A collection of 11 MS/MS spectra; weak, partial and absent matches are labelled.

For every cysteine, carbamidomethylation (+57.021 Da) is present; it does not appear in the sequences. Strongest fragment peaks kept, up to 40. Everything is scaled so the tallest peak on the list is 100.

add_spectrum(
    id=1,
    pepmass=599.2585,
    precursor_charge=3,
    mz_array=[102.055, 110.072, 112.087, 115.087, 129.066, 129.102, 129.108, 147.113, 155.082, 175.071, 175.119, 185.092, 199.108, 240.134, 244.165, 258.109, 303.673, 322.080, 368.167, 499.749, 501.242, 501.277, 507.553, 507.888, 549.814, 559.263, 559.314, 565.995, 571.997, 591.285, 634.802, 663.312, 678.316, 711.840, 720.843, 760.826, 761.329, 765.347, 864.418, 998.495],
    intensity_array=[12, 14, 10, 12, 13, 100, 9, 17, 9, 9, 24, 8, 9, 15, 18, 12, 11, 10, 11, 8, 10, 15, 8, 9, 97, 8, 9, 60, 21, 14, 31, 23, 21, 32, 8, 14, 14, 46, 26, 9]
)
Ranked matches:
#1 SSTPGS[+79.9663]PTHVSSGSNASR	90%
#2 SSTPGSPT[+79.9663]HVSSGSNASR	5%
These differ only in where the modification sits.
Modified residues: phosphorylation on S6 | Molecular formula: C67H111N24O32P | Protein match: HUWE1-associated protein modifying stress responses 1 (HAPSTR1, Q14CZ0)
Fragment matches (first sequence):
| m/z | ion |
|---|---|
| 110.072 | immonium H |
| 112.087 | immonium R-NH3 |
| 175.071 | b2 |
| 175.119 | y1 |
| 258.109 | b3-H2O |
| 322.080 | int. PGS[+79.9663] |
| 501.242 | y10^2+ |
| 507.553 | y15^3+ |
| 507.888 | y15^3+ isotope |
| 591.285 | y6 |
| 634.802 | y13-H3PO4^2+ |
| 663.312 | y14-H3PO4^2+ |
| 678.316 | y7 |
| 711.840 | y15-H3PO4^2+ |
| 760.826 | y15^2+ |
| 761.329 | y15^2+ isotope |
| 765.347 | y8 |
| 864.418 | y9 |

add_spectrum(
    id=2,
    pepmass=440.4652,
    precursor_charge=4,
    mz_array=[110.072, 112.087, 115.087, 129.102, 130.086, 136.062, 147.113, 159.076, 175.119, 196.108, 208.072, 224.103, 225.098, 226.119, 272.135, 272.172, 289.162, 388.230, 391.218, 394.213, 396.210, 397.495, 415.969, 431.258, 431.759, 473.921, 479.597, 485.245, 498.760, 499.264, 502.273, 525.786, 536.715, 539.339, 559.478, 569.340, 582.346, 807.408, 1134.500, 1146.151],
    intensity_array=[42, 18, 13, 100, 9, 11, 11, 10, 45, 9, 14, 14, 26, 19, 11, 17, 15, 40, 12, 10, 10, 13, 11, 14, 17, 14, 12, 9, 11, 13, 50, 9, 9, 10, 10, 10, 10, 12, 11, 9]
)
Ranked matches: none found

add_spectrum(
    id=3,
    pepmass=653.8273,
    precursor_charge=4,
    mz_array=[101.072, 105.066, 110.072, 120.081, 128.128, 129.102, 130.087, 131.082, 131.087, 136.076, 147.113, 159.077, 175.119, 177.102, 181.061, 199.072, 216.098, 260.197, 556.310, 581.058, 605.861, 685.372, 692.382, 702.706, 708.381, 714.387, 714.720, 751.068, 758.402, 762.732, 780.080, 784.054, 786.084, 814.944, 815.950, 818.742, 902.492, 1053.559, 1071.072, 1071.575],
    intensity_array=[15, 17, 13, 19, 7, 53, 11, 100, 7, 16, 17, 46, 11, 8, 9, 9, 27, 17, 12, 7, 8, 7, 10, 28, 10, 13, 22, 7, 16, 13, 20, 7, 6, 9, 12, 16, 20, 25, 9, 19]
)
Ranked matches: unidentified

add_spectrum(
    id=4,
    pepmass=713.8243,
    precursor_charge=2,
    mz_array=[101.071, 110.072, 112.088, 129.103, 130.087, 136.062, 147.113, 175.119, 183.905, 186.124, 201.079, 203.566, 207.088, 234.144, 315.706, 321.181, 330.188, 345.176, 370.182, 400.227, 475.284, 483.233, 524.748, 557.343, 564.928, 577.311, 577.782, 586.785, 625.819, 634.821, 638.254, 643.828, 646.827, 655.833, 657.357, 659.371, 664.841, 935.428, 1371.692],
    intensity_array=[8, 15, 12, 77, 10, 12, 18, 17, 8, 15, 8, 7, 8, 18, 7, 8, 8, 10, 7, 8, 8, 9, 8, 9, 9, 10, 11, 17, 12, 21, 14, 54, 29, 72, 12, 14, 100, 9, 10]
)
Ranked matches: unassigned

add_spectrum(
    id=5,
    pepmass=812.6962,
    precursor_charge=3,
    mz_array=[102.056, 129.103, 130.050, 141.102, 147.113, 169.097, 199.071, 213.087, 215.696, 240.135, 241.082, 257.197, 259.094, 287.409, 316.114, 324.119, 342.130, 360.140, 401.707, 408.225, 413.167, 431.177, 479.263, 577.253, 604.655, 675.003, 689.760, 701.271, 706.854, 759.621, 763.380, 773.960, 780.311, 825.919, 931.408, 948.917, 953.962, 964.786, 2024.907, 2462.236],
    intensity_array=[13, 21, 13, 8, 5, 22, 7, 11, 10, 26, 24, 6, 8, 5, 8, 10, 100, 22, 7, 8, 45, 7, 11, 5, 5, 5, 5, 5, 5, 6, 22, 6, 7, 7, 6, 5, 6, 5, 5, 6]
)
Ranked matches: no confident match

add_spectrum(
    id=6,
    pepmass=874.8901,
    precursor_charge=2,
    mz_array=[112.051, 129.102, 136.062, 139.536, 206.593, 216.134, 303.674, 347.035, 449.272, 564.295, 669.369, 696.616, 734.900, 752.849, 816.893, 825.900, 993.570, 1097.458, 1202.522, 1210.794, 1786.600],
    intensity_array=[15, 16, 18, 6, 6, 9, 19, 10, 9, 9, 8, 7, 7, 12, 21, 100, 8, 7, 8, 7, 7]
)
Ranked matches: not identified

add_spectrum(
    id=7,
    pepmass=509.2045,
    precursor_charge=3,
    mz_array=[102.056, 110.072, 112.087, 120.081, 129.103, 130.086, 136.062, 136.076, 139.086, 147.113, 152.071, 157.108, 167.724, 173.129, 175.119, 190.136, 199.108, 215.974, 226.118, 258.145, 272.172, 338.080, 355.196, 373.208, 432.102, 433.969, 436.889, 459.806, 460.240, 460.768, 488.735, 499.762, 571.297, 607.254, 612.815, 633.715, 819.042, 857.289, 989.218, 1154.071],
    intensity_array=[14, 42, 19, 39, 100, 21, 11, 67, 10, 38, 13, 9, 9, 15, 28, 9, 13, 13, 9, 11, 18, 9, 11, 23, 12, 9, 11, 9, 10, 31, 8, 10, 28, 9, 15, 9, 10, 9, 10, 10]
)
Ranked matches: no reliable match

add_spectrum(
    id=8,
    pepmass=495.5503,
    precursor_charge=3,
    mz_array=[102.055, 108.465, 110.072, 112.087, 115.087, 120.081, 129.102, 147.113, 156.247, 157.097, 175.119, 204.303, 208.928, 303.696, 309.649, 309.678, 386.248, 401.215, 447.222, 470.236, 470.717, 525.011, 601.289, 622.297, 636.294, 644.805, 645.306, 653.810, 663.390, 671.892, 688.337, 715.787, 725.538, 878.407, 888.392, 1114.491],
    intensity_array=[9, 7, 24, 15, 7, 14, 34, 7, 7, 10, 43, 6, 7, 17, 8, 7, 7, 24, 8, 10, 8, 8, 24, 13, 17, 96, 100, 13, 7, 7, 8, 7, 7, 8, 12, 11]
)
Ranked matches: unassigned

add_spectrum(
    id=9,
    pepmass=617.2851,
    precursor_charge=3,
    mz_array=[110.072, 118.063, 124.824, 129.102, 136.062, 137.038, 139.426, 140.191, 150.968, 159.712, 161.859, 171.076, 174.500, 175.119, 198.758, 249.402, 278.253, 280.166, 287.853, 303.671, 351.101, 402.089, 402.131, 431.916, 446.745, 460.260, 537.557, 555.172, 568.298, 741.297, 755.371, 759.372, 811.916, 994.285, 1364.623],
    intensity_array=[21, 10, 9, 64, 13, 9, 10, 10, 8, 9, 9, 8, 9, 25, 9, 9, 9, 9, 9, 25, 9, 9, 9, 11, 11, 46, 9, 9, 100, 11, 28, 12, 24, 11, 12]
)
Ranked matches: no peptide assigned

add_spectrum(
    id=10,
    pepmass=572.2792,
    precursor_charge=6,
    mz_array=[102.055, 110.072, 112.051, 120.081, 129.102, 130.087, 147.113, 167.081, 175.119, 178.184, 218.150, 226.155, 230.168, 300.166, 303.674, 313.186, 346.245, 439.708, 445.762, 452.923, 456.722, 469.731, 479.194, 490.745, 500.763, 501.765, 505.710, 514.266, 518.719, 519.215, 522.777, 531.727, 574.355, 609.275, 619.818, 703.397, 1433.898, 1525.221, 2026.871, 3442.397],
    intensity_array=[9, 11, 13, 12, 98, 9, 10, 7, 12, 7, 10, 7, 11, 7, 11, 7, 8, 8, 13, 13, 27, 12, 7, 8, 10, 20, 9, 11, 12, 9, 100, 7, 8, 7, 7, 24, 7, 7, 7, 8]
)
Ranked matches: no reliable match

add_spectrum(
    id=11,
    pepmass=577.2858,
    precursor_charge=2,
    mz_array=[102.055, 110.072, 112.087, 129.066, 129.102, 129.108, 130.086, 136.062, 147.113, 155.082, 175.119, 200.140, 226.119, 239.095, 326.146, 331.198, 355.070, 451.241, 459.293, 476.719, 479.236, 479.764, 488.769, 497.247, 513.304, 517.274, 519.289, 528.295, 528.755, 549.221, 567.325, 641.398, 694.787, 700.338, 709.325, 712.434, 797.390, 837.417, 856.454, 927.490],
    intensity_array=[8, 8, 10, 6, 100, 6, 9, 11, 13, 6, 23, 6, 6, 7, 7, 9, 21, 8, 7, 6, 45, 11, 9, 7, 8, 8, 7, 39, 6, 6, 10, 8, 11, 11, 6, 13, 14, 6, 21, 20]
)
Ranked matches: unidentified

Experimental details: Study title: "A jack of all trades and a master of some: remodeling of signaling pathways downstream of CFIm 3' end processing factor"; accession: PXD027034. This sample is of Homo sapiens origin. Instrument = Q Exactive HF.